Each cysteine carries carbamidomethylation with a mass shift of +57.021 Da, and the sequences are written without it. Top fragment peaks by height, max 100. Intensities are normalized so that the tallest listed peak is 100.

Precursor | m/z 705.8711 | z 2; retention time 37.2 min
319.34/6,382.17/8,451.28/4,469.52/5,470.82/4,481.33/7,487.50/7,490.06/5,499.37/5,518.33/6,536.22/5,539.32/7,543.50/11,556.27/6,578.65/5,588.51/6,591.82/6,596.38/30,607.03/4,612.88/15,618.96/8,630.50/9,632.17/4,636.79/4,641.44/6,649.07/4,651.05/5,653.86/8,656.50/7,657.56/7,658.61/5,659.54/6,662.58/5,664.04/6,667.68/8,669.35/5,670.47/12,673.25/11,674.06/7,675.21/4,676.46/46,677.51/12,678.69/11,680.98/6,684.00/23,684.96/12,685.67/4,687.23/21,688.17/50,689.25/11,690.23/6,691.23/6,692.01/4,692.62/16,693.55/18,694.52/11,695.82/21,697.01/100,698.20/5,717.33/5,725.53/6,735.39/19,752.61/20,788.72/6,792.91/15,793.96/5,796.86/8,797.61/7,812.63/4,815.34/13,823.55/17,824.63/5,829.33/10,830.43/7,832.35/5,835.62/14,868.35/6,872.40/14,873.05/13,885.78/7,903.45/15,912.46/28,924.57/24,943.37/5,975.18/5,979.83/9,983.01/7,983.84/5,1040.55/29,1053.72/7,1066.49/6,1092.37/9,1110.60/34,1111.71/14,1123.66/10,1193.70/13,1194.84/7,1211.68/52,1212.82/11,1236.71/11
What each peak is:
451.28  y3
676.46  y5
823.55  y6
924.57  y7
1110.60  y9
1211.68  y10
670.47  y11++
588.51  b6
735.39  b7
1123.66  b10
1236.71  b11
1193.70  y10-H2O
717.33  b7-H2O
697.01  precursor-H2O++
677.51  y5 13C
824.63  y6 13C
1111.71  y9 13C
1194.84  y10-H2O 13C
1212.82  y10 13C
Potential peptides:
  AKTGETFPQYLR	0.99
Modifications: none; Elemental formula: C64H99N17O19; Monoisotopic mass: 1409.7303 Da; Mass error: -1.9 ppm; Bond coverage: 9 of 11; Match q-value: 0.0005; Protein's organism: Trypanosoma brucei

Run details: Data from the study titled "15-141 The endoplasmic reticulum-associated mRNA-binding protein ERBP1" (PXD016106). Sample organism: Trypanosoma brucei. The sample: material: bloodstream-form cells, affinity-purified protein complexes; extract: tandem affinity purification eluate. The proteins were cleaved with trypsin. Fragmentation was carried out by CID, with LTQ Orbitrap as the instrument. MS2 resolution: low (0.5 m/z tolerance).